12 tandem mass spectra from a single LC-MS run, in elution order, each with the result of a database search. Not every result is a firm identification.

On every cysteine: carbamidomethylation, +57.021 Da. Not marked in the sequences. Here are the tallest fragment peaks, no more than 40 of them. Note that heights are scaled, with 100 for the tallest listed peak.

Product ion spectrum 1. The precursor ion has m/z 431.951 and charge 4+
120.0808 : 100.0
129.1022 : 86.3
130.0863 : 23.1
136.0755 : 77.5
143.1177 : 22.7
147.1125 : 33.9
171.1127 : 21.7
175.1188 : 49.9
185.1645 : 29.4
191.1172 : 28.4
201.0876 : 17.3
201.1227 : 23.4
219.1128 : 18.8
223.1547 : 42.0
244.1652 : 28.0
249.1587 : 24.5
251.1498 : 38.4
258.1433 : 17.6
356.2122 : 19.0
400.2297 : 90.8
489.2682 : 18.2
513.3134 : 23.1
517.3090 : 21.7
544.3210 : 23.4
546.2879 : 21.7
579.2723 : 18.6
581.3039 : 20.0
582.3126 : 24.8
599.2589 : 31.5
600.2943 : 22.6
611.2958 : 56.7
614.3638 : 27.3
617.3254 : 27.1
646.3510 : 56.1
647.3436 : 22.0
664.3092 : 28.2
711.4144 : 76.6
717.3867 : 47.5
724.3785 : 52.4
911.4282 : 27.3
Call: LVEDAPQCHEHFSR, probability 0.60
Peak labels: imm. F 120.0808; y1 175.1188; y9(2+) 599.2589; a2 185.1645; y4 546.2879

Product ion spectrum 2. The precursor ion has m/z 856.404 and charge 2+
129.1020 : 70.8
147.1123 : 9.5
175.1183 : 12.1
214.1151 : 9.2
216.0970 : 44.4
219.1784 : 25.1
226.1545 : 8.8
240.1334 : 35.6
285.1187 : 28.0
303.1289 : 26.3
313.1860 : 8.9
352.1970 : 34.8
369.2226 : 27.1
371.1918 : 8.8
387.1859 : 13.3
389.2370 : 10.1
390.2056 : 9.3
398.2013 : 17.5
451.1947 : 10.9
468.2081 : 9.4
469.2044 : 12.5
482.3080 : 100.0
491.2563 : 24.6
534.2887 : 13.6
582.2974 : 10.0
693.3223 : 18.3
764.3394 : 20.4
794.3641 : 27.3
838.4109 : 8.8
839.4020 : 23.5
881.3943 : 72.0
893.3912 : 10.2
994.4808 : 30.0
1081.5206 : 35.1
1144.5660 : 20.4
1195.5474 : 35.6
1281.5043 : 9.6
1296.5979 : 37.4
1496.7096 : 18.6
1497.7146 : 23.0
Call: SQSLTNSLSTSDTSQR, probability 0.90
Peak labels: y8 881.3943; b2 216.0970; y12 1296.5979; y11 1195.5474; y10 1081.5206; y9 994.4808; b3-H2O 285.1187; y7 794.3641; b3 303.1289; y4 491.2563; y14 13C 1497.7146; y14 1496.7096; y6 693.3223; b4-H2O 398.2013; y1 175.1183; y3 390.2056

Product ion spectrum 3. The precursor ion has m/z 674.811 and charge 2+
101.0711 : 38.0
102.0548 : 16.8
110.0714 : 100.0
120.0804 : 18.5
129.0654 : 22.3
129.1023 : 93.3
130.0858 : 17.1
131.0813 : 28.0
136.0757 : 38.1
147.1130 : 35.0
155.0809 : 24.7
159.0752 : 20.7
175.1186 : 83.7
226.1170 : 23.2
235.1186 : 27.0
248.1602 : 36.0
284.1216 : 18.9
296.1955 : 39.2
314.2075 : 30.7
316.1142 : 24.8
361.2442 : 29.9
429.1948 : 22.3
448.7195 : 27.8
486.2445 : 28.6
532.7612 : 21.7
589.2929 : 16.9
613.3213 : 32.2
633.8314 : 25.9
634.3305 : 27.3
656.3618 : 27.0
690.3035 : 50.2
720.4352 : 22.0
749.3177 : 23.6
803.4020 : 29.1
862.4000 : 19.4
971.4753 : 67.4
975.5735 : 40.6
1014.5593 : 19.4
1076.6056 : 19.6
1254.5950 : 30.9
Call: ATADQLCGEVER, probability 0.90
Peak labels: y1 175.1186; imm. Q 101.0711; b2-H2O 155.0809; y6 749.3177; b3-H2O 226.1170; y7 862.4000; y5 589.2929; imm. E 102.0548

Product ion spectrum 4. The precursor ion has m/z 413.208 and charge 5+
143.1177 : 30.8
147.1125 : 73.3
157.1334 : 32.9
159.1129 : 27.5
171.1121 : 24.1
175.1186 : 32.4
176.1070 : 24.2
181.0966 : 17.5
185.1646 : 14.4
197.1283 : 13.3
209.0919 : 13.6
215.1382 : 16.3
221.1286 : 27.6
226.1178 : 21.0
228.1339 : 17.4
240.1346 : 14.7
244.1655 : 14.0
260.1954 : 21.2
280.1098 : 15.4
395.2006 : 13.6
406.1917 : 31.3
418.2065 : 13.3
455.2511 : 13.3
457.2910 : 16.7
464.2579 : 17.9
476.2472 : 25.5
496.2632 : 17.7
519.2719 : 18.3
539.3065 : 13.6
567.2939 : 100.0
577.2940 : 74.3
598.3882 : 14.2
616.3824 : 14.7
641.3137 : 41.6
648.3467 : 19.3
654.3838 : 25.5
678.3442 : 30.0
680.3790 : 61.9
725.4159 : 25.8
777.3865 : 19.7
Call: VKDEFSVDKEASAHISGDK, probability 0.60
Peak labels: y1 147.1125; y4 406.1917; y5 519.2719

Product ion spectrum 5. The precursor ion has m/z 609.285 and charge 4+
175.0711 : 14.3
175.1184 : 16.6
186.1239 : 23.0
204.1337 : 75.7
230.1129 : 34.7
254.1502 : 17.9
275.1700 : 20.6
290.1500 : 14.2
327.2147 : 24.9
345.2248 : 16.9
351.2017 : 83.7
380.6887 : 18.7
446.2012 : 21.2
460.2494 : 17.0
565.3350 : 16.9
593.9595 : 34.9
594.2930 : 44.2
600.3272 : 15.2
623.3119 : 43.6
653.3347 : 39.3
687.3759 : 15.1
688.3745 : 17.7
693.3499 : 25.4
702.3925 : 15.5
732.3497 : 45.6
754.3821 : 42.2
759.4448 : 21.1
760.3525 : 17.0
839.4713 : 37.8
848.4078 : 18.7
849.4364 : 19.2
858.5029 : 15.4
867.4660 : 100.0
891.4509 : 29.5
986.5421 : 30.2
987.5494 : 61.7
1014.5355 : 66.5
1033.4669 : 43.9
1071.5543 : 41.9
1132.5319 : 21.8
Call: DSGGKTPGDFSYAYQKPEETTR, probability 0.60
Peak labels: y6 732.3497; y11(2+) 693.3499; y1 175.1184; a2 175.0711

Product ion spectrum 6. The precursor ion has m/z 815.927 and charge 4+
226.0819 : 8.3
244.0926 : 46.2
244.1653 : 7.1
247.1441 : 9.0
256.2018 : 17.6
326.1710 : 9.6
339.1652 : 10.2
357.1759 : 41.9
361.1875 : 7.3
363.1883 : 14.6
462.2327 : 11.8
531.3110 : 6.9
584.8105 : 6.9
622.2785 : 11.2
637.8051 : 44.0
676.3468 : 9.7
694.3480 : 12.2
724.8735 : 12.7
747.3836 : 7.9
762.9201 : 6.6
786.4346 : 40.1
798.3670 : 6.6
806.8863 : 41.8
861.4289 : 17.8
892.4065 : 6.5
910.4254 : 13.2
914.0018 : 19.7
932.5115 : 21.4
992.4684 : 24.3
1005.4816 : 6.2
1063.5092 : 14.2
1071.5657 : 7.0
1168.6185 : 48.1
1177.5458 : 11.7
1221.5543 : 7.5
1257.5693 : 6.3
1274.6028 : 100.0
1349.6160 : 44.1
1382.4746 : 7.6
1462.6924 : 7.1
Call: TPGPPSAQSSPIDAQPATPLPQKDPAQPLEPK, probability 0.60
Peak labels: y17(2+) 914.0018; b10 910.4254; y2 244.1653; b10-H2O 892.4065

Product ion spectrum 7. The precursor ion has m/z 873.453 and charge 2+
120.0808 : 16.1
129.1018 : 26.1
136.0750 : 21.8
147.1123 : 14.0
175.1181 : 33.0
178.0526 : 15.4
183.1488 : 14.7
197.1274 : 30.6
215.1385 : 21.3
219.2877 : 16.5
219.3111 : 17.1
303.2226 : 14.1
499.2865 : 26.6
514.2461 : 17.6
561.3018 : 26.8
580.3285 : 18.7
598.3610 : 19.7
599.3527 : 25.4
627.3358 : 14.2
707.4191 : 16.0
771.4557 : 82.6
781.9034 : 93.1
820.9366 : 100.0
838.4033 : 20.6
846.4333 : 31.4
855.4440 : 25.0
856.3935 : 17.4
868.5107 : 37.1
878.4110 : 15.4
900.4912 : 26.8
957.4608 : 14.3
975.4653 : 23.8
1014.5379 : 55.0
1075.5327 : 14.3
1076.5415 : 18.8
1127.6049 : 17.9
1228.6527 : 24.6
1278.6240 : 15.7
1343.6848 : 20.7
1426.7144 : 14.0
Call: AECLEKFPVIQHFK, probability 0.60
Peak labels: y6 771.4557; y7 868.5107; y1-H2O 129.1018; b8 975.4653; imm. F 120.0808; b7 878.4110; b8-H2O 957.4608; y1 147.1123

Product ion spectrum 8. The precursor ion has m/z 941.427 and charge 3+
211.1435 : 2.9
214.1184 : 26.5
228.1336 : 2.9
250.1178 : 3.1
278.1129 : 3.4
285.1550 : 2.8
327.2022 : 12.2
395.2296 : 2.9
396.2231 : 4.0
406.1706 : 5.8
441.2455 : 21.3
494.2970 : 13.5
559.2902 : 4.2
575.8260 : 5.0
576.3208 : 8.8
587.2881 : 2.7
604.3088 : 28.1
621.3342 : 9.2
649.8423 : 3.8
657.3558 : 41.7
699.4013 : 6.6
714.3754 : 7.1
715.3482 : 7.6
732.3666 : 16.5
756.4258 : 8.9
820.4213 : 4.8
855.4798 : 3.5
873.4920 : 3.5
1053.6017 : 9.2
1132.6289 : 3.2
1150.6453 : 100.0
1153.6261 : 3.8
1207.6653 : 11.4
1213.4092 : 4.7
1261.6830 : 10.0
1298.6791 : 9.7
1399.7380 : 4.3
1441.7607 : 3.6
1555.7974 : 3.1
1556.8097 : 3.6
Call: ASGDYDNDCTNPITPLCTQPDQVIK, probability 0.60
Peak labels: y11 1298.6791; y6 699.4013; b11 1213.4092; y12 1399.7380; y11(2+) 649.8423

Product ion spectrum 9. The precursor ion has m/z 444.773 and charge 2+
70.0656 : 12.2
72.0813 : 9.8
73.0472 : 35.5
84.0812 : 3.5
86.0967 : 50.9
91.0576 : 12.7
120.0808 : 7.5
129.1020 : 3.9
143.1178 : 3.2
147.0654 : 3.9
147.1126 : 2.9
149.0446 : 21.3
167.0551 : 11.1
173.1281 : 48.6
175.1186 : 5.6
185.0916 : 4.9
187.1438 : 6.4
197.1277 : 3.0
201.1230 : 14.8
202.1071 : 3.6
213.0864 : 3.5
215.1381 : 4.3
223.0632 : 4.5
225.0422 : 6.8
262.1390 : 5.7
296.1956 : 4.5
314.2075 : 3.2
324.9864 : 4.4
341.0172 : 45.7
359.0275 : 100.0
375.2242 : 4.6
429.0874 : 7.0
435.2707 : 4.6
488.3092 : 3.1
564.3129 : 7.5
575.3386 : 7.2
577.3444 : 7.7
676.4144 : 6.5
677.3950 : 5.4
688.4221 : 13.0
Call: SIISLLDK, probability 0.99
Peak labels: imm. L/I 86.0967; a2 173.1281; b2 201.1230; y6 688.4221; y5 575.3386; y2 262.1390; y3 375.2242; b3-H2O 296.1956; y1-H2O 129.1020; imm. K-NH3 84.0812; b3 314.2075; y4 488.3092; y1 147.1126

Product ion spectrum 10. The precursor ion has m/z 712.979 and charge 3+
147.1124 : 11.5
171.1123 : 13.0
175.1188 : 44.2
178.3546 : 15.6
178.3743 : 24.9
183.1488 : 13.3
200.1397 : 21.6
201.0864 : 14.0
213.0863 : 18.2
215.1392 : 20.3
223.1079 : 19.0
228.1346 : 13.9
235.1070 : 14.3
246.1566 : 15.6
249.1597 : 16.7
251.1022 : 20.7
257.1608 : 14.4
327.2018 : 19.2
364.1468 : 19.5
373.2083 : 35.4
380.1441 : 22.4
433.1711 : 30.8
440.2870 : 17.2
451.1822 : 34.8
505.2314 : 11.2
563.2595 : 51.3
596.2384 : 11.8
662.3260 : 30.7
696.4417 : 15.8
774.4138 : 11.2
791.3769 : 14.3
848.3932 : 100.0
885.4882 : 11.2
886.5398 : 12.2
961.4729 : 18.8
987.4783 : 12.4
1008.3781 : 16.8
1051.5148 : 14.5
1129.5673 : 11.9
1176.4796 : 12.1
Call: ELGDDCNFGPALGEVGEAMR, probability 0.90
Peak labels: y8 848.3932; y5 563.2595; y1 175.1188; y6 662.3260; a2 215.1392; y9 961.4729; b9 1008.3781; y7 791.3769; b11 1176.4796; y11 1129.5673

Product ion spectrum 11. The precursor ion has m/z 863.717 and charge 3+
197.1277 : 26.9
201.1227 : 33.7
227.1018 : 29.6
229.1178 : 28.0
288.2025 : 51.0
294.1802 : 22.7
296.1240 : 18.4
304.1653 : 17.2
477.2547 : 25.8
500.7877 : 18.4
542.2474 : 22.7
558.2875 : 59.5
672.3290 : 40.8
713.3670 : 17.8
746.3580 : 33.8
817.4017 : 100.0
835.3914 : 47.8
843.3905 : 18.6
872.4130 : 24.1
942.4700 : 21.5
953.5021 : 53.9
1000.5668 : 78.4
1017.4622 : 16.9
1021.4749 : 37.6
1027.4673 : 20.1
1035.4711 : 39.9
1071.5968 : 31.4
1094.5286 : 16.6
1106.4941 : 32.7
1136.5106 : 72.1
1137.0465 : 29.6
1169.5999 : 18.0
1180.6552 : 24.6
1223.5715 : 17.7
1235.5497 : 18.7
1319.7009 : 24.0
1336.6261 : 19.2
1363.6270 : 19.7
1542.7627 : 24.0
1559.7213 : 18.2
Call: FFTCTAIGEPESIDWYNPQGEK, probability 0.90
Peak labels: y9 1136.5106; y5 558.2875; y7 835.3914; y6 672.3290; y8 1021.4749; b10-H2O 1106.4941; int PESID 542.2474; b9 1027.4673; y11 1336.6261; b11-H2O 1235.5497; y18(2+) 1017.4622

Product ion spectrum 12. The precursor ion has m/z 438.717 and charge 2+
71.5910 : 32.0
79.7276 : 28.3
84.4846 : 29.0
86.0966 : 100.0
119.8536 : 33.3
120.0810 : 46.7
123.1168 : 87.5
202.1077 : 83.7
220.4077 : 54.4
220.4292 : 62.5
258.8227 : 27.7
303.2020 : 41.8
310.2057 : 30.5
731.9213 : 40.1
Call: M[+15.9949]PNGSAGVK, probability 0.60
Peak labels: y3 303.2020

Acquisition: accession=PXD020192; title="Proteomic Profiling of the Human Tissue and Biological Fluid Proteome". Sample source (organism): Homo sapiens. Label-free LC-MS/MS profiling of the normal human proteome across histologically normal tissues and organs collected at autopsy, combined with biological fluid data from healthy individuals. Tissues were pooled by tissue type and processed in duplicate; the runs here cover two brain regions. Experimental condition: material: frontal cortex; clinical group: normal. The digestion used trypsin. Data were collected with HCD fragmentation on Q Exactive HF.